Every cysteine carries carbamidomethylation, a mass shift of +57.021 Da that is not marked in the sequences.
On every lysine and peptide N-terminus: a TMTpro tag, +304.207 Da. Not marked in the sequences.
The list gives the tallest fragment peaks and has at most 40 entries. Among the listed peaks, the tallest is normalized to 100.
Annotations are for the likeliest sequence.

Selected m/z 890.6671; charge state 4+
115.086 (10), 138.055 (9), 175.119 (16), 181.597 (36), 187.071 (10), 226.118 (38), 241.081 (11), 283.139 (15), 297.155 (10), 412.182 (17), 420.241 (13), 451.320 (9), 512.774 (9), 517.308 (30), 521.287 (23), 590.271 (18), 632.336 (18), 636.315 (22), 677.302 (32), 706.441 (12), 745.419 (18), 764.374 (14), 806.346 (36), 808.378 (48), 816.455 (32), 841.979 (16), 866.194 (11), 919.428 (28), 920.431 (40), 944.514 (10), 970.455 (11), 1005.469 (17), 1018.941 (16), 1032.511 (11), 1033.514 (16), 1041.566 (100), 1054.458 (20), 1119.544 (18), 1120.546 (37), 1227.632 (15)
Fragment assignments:
mz,ion
175.119,y1
517.308,y4
632.336,y5
745.419,y6
816.455,y7
944.514,y8
1041.566,y9
1227.632,y11
420.241,b1
521.287,b2
636.315,b3
764.374,b5
1018.941,b16 2+
1054.458,b17 2+
512.774,y9-NH3 2+
808.378,b13-H3PO4 2+
1005.469,b17-H3PO4 2+
187.071,internal-DA
226.118,internal-PQ
283.139,internal-PQG
297.155,internal-APQ
412.182,internal-PQGE
Best match: DTDAGEGAEEPRT[Phospho]PPEAPQGEPQALDTLQR (almost certain, 99%)
Modifications: phosphorylation on T13; Elemental formula: C139[13C]7H233N40[15N]2O59P; Theoretical neutral mass: 3558.6436 Da; Error: -1.2 ppm; Explained intensity: 59%; Cleavages seen: 14 of 29; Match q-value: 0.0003; Protein: Nuclear factor NF-kappa-B p100 subunit (Nfkb2, Q9WTK5); Position in protein: 413-442; Measured neutral mass: 3558.639 Da

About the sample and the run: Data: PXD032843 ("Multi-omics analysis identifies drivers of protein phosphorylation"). The analysed material came from Mus musculus. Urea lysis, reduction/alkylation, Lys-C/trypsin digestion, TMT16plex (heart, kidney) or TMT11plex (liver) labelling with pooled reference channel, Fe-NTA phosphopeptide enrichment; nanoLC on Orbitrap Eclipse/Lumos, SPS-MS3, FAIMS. Sample conditions: strain: Collaborative Cross strains (mixed in multiplex); material: heart; treatment: fasted 6 hours; extract: Fe-NTA phosphopeptide enrichment; multiplexed samples: male and female mice of 58 Collaborative Cross strains plus pooled reference. Digestion protease: trypsin. The fragments were produced by HCD.